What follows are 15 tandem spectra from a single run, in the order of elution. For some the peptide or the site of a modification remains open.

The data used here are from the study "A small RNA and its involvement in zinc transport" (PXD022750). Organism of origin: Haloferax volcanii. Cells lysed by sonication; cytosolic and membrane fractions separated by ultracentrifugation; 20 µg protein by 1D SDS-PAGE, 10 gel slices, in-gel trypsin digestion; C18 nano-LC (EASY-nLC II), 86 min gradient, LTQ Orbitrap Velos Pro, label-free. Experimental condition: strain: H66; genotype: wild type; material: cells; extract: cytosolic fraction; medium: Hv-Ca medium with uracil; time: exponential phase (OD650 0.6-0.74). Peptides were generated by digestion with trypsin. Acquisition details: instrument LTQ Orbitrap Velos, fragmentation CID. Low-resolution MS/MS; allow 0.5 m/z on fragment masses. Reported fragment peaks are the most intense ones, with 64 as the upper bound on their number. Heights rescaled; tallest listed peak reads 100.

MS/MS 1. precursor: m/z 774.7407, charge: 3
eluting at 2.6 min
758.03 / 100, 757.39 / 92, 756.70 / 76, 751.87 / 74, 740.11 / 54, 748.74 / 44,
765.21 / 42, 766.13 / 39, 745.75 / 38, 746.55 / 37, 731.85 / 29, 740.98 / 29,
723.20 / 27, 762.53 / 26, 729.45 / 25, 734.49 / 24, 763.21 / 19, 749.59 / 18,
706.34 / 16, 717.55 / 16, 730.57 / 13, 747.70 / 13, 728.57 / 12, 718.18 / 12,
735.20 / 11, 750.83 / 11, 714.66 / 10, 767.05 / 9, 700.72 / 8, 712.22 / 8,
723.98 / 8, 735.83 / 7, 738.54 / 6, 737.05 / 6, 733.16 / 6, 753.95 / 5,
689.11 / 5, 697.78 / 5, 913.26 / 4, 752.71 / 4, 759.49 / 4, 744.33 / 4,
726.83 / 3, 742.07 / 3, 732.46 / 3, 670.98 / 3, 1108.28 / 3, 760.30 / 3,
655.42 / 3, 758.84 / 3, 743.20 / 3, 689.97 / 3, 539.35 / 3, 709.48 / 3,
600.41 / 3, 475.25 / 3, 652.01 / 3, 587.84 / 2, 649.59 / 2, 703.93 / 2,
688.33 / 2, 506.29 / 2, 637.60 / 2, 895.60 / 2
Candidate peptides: no reliable match

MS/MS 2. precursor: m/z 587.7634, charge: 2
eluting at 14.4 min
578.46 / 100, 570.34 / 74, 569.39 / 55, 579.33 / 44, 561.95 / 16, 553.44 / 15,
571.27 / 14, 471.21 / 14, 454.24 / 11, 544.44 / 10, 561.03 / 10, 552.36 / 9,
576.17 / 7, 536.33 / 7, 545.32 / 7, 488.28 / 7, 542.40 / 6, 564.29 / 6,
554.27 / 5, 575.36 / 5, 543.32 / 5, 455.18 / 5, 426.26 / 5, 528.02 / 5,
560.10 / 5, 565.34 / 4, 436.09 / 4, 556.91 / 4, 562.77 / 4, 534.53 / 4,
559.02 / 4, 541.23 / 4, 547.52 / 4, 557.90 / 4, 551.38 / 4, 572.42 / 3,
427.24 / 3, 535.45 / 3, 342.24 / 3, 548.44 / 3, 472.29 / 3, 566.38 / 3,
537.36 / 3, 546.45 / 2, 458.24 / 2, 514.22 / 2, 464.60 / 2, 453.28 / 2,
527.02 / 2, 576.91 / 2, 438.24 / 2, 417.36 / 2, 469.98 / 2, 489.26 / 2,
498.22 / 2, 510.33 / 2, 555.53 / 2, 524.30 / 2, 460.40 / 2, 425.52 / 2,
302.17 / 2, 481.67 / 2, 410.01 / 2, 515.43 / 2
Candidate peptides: no confident match

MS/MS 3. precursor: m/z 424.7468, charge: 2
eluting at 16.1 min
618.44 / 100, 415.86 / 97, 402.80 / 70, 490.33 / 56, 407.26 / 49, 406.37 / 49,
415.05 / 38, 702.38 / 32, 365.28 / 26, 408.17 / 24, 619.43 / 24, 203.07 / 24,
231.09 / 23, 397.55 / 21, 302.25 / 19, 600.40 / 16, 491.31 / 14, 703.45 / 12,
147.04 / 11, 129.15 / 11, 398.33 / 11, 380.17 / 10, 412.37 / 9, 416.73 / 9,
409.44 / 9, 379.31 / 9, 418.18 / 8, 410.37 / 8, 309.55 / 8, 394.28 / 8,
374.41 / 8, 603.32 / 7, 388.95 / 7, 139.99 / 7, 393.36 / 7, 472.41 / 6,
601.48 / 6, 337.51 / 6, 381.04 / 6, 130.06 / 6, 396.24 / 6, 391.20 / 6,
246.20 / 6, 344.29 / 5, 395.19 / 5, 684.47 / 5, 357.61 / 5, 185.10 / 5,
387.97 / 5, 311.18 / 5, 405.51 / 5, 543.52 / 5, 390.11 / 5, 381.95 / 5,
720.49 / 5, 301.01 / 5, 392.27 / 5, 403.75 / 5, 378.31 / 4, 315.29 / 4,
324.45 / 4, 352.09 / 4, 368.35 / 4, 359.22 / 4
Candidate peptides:
1. TEKPFVK (confidence 0.90)
Monoisotopic mass: 847.4804 Da; Precursor error: -1.5 ppm; Explained intensity: 48%; Taxon: Haloferax volcanii; Order not shown by the fragments: T1-E2
Interpreted peaks:
y(5) 618.44
p-H2O++ 415.86
y(4) 490.33
b(6) 702.38
y(5) iso1 619.43
a(2) 203.07
b(2) 231.09
b(5)++ 302.25
y(5)-H2O 600.40
y(4) iso1 491.31
b(6) iso1 703.45
y(1) 147.04
y(1)-H2O 129.15
b(5) 603.32
y(3) 393.36
y(5)-H2O iso1 601.48
y(2) 246.20
b(6)-H2O 684.47
b(3) 359.22

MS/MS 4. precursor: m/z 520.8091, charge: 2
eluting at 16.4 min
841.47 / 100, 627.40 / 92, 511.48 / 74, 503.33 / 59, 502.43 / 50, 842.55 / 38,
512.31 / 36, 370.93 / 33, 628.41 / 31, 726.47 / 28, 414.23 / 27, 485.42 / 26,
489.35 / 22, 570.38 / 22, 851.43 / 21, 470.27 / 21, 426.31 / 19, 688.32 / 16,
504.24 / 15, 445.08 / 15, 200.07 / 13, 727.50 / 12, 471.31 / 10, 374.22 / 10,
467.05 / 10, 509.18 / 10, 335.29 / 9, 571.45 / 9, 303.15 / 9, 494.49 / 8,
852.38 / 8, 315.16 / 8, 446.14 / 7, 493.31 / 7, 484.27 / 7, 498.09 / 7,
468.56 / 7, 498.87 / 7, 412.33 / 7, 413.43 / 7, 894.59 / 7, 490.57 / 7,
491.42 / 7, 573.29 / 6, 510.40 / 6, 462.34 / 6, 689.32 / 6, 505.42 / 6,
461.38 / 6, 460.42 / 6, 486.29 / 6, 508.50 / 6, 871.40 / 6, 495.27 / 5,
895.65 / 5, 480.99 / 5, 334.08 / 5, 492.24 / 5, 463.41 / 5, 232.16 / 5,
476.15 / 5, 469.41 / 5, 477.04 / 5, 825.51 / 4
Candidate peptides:
1. AKDVPVNAVK (confidence 0.90)
Monoisotopic mass: 1039.6026 Da; Precursor error: +1.0 ppm; Explained intensity: 37%; Taxon: Haloferax volcanii; Order not shown by the fragments: P5-V9
Interpreted peaks:
y(8) 841.47
y(6) 627.40
y(8) iso1 842.55
y(6) iso1 628.41
y(7) 726.47
b(4) 414.23
y(9)++ 485.42
b(2) 200.07
y(7) iso1 727.50
b(3) 315.16
b(5)-H2O 493.31
b(9) 894.59

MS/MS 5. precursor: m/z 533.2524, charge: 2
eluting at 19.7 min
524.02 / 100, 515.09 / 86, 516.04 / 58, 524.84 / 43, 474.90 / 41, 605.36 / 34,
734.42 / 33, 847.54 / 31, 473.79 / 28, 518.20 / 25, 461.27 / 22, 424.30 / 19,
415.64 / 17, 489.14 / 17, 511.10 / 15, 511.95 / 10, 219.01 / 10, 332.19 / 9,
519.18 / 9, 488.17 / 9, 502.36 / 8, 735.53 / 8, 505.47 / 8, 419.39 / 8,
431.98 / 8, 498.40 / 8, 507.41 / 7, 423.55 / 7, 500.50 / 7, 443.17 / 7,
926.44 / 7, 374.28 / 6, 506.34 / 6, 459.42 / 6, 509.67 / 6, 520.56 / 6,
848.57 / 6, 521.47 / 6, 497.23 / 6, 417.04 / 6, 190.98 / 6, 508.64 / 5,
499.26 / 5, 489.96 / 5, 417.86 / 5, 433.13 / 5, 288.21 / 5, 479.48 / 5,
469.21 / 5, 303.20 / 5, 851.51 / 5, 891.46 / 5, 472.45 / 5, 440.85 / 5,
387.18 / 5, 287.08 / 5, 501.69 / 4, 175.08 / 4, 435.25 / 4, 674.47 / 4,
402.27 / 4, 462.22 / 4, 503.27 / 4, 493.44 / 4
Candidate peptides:
1. SMLESGSAQR (confidence 0.99)
Monoisotopic mass: 1064.4921 Da; Precursor error: -1.7 ppm; Explained intensity: 38%; Order not shown by the fragments: S1-M2, G6-S7
Interpreted peaks:
p-H2O++ 524.02
y(6) 605.36
y(7) 734.42
y(8) 847.54
y(5) 518.20
b(4) or y(4) 461.27
y(8)++ 424.30
b(2) 219.01
b(3) 332.19
y(5) iso1 519.18
y(7) iso1 735.53
y(3) 374.28
y(8) iso1 848.57
y(2) 303.20
b(9) 891.46
y(1) 175.08

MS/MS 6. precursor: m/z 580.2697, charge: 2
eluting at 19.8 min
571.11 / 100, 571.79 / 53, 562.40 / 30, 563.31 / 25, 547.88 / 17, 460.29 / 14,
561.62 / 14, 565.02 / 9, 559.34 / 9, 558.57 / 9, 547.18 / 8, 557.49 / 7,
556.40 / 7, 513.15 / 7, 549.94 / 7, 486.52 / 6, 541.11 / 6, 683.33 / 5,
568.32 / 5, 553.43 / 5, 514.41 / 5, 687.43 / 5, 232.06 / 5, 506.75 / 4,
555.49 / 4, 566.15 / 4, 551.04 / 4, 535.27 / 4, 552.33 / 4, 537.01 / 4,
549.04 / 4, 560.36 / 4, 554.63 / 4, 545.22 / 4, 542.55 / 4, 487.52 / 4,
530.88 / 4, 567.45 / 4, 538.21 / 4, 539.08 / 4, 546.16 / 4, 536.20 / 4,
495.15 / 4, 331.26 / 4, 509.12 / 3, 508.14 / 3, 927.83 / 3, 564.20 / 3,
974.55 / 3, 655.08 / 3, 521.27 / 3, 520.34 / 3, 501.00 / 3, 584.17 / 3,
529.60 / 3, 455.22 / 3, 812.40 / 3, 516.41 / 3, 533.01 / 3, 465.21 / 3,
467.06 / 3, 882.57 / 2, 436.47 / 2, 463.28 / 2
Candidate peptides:
1. QNDDGAVEVGR (confidence 0.99)
Monoisotopic mass: 1158.5265 Da; Precursor error: -1.4 ppm; Explained intensity: 32%; Order not shown by the fragments: Q1-D4, G5-A6, G10-R11
Interpreted peaks:
p-H2O++ 571.11
y(4) 460.29
y(5) 559.34
b(5)-NH3 513.15
b(7)-NH3 683.33
y(7) 687.43
y(2) 232.06
y(5) iso1 560.36
y(3) 331.26
b(6)-NH3 584.17
b(4)-H2O 455.22
b(8)-NH3 812.40

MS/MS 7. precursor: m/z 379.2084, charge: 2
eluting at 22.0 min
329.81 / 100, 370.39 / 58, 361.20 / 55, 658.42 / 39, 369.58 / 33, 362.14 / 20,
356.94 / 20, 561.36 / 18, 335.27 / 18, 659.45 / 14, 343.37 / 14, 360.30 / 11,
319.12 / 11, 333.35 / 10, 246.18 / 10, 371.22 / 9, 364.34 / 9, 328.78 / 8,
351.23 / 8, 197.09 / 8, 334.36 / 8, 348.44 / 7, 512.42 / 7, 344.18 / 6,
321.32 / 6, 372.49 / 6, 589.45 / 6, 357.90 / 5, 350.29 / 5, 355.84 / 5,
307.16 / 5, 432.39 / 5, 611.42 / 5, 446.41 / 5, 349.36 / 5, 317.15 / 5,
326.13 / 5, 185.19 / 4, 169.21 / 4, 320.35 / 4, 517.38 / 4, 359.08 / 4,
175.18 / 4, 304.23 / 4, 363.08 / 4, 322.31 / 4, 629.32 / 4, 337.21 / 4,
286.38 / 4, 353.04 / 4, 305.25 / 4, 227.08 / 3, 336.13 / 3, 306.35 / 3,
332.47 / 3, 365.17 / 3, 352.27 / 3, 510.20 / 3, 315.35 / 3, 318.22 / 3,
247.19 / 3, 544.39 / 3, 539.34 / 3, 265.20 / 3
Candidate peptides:
1. VPELGDK (confidence 0.70)
Interpreted peaks:
y(6)++ 329.81
p-H2O++ 370.39
y(6) 658.42
y(5) 561.36
y(6) iso1 659.45
y(3) 319.12
b(2) 197.09
b(6) 611.42
b(3) 326.13
a(2) 169.21

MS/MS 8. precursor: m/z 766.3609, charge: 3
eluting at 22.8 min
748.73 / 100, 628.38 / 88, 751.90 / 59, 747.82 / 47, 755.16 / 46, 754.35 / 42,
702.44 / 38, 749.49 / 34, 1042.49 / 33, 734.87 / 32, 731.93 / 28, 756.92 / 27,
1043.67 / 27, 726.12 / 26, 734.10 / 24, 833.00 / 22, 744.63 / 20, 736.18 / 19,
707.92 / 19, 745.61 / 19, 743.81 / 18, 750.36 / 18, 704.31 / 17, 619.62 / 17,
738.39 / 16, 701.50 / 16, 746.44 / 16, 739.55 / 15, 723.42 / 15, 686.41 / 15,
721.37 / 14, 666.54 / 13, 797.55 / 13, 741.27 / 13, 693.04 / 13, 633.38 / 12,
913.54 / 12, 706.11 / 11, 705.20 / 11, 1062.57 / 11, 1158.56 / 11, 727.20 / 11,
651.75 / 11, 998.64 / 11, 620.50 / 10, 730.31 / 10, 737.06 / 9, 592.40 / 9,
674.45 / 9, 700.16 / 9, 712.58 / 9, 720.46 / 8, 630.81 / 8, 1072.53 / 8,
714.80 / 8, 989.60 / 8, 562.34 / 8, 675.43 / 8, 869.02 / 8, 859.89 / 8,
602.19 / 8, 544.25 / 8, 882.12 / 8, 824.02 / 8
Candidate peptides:
1. AIREEQADEPPENNAAATSGAR (confidence 0.90)
Monoisotopic mass: 2296.0680 Da; Precursor error: -3.1 ppm; Explained intensity: 22%; Taxon: Haloferax volcanii; Order not shown by the fragments: A1-D8, P11-N14, A17-R22
Interpreted peaks:
y(13)++ 628.38
b(9) 1042.49
b(9) iso1 1043.67
b(15)++ 833.00
y(8) 704.31
b(14)++ 797.55
y(14)++ 693.04
y(7) 633.38
b(8) 913.54
y(12) 1158.56
y(6) 562.34
y(6)-H2O 544.25
b(15)-H2O++ 824.02

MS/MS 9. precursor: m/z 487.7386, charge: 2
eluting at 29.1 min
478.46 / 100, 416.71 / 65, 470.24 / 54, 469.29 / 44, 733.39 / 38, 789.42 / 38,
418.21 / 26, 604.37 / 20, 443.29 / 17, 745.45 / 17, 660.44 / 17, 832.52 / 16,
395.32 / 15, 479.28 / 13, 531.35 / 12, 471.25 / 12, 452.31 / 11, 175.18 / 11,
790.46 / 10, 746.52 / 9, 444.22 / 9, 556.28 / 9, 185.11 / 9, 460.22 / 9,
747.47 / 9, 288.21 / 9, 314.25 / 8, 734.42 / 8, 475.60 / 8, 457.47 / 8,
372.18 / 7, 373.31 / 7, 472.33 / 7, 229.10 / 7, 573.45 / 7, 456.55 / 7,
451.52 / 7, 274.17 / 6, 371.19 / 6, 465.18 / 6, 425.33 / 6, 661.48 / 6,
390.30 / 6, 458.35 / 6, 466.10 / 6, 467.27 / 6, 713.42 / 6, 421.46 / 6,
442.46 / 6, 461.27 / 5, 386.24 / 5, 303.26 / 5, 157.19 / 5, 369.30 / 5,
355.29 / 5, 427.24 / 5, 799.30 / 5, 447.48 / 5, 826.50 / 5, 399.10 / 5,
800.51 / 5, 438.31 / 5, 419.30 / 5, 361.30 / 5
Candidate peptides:
1. AAVEDQWR (confidence 0.90)
Monoisotopic mass: 973.4617 Da; Precursor error: +0.9 ppm; Explained intensity: 35%; Order not shown by the fragments: D5-Q6
Interpreted peaks:
p-H2O++ 478.46
y(6)++ 416.71
y(5) 733.39
y(4) 604.37
y(6) 832.52
y(7)++ 452.31
y(1) 175.18
y(5) iso1 734.42
b(4) 371.19
y(1)-H2O 157.19
y(2) 361.30

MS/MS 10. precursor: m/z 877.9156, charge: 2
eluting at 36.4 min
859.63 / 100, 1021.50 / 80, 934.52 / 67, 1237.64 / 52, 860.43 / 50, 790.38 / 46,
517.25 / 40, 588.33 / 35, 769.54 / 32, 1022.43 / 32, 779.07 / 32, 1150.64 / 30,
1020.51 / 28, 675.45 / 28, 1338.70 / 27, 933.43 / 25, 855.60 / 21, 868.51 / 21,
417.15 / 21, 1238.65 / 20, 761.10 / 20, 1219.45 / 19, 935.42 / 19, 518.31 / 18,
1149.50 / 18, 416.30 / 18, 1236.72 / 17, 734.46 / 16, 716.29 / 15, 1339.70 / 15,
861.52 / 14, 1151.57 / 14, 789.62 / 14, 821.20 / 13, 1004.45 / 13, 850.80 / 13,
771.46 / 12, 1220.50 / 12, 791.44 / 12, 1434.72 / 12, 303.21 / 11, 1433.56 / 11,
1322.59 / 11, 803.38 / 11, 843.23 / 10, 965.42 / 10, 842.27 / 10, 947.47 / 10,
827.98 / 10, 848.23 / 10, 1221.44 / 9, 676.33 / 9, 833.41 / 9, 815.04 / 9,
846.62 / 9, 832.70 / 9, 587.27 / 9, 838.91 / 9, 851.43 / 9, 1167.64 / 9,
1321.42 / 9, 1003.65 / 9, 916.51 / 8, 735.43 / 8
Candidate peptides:
1. ADETSEYVGSKDGLGAR (confidence 0.85)
Monoisotopic mass: 1753.8119 Da; Precursor error: +2.7 ppm; Explained intensity: 34%; Taxon: Haloferax volcanii; Order not shown by the fragments: A1-T4, S5-V8, D12-G13, G15-R17
Interpreted peaks:
b(10)-H2O 1021.50
b(9)-H2O 934.52
y(9) 860.43
y(6) 588.33
b(10)-H2O iso1 1022.43
y(13) 1338.70
b(4) 417.15
b(9)-H2O iso1 935.42
b(11)-H2O 1149.50
y(4) 416.30
y(7) 716.29
y(9) iso1 861.52
b(14)-H2O 1434.72
y(3) 303.21
b(13)-NH3 1322.59
y(8) 803.38
b(11) 1167.64

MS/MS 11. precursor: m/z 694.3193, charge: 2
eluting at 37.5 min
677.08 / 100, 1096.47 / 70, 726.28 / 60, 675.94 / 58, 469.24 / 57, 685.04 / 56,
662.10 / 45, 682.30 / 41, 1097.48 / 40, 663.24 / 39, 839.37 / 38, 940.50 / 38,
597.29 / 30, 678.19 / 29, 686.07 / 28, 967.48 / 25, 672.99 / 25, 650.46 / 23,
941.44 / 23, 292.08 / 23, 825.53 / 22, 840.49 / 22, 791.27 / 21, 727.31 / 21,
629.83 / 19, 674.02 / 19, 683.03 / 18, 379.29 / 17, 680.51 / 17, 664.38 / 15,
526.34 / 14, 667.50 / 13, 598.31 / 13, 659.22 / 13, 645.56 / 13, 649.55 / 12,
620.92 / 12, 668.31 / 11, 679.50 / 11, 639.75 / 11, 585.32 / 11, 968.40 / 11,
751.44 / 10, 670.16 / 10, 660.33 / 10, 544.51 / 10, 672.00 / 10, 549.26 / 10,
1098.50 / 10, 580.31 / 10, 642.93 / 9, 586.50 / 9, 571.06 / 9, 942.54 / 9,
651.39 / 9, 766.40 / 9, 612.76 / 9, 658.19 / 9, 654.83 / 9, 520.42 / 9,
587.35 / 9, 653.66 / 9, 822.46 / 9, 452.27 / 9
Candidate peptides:
1. YQEQIEAM[Oxidation]GFR (confidence 0.99)
Monoisotopic mass: 1386.6238 Da; Precursor error: +0.2 ppm; Explained intensity: 35%; Taxon: Haloferax volcanii; Order not shown by the fragments: G9-R11
Interpreted peaks:
y(9) 1096.47
y(6) 726.28
p-H2O++ 685.04
y(9) iso1 1097.48
y(7) 839.37
y(5) 597.29
y(8) 967.48
b(2) 292.08
y(7) iso1 840.49
b(6) 791.27
y(6) iso1 727.31
y(3) 379.29
y(4) 526.34
y(5) iso1 598.31
y(8) iso1 968.40
b(4) 549.26
y(10)++ 612.76

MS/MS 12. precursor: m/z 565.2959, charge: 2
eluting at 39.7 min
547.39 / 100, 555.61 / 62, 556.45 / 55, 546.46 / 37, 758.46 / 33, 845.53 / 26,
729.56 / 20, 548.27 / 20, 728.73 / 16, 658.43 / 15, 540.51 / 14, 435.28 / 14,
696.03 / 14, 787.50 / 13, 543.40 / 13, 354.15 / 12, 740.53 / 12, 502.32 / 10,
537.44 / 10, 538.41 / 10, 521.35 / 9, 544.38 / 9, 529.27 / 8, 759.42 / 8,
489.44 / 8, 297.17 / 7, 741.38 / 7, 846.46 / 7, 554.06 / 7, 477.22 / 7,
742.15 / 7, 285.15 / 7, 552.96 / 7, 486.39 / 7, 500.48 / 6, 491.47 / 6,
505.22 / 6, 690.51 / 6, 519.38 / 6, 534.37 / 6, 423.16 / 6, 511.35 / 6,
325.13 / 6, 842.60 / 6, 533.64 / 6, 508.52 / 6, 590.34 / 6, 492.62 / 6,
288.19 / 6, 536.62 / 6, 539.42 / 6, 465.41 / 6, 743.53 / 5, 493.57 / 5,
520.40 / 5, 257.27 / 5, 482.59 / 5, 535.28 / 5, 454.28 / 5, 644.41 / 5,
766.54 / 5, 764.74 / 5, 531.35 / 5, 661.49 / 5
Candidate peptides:
1. EGGVEGVDVIR (confidence 0.85)
Monoisotopic mass: 1128.5775 Da; Precursor error: -0.2 ppm; Explained intensity: 9%; Order not shown by the fragments: E1-V4, D8-V9, I10-R11
Interpreted peaks:
y(6) 658.43
y(7) 787.50
y(4) 502.32
b(6) 529.27
b(6)-H2O 511.35
b(4)-H2O 325.13
y(2) 288.19
b(5)-H2O 454.28

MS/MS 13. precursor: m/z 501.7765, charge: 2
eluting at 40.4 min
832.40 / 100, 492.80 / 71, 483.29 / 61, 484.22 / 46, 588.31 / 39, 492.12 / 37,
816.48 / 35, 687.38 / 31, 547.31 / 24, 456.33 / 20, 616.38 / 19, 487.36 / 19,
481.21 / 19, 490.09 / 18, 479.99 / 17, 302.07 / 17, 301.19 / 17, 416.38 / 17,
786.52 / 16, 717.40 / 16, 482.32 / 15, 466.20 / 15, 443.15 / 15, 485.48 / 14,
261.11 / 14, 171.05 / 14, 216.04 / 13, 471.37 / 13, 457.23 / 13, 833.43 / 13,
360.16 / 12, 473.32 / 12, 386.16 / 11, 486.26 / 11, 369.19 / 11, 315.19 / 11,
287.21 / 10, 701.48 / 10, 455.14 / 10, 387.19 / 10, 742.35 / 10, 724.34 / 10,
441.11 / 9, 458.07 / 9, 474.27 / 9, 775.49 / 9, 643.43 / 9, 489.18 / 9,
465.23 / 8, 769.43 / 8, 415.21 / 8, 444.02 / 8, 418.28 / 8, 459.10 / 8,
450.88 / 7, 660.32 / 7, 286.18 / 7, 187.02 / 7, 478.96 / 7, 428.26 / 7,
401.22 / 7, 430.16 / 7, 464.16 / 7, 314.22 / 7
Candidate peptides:
1. AVDGLEALSK (confidence 0.99)
Monoisotopic mass: 1001.5393 Da; Precursor error: -0.9 ppm; Explained intensity: 29%; Order not shown by the fragments: A1-V2, A7-L8, S9-K10
Interpreted peaks:
y(8) 832.40
p-H2O++ 492.80
y(5) 547.31
b(5) 456.33
y(7) 717.40
b(2) 171.05
y(8) iso1 833.43
a(4) 315.19
b(8) 769.43
y(4) 418.28
y(6) 660.32
b(3) 286.18
a(5) 428.26
y(4)-NH3 401.22

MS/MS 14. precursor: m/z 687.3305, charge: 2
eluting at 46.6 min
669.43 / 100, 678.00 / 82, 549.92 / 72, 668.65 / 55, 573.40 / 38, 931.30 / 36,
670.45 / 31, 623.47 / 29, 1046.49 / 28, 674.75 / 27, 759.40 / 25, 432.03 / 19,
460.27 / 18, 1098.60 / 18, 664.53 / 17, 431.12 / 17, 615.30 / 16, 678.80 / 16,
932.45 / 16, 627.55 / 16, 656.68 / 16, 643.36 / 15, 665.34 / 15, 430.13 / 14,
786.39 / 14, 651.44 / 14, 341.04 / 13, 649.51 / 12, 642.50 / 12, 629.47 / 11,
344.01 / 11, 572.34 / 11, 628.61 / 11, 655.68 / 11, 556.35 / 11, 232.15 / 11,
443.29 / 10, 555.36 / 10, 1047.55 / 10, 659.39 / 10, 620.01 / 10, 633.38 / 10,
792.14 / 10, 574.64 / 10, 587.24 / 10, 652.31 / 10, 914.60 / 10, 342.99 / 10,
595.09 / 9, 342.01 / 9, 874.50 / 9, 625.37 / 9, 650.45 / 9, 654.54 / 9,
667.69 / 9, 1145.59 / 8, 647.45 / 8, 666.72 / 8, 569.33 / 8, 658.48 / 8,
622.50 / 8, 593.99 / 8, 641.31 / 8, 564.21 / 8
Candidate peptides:
1. IDVDGDADLDAVR (confidence 0.99)
Monoisotopic mass: 1372.6470 Da; Precursor error: -0.4 ppm; Explained intensity: 29%; Order not shown by the fragments: I1-D2, A7-D8, D10-R13
Interpreted peaks:
p-H2O++ 678.00
y(5) 573.40
y(9) 931.30
y(10) 1046.49
y(7) 759.40
y(4) 460.27
b(6) 615.30
y(9) iso1 932.45
y(5)-NH3 556.35
b(4) 443.29
y(5)-H2O 555.36
y(10) iso1 1047.55
y(8) 874.50
y(11) 1145.59
y(11)-H2O++ 564.21

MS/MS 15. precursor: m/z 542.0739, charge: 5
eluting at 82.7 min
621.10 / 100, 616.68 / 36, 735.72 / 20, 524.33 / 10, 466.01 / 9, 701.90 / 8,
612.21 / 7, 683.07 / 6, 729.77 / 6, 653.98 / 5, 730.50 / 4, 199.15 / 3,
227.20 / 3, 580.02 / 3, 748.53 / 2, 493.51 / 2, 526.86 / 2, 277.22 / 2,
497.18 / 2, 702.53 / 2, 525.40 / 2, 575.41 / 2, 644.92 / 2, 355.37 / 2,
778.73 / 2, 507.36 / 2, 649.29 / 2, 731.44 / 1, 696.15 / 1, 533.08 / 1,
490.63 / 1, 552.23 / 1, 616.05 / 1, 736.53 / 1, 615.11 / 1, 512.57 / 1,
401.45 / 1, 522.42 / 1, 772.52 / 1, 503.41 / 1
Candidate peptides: unassigned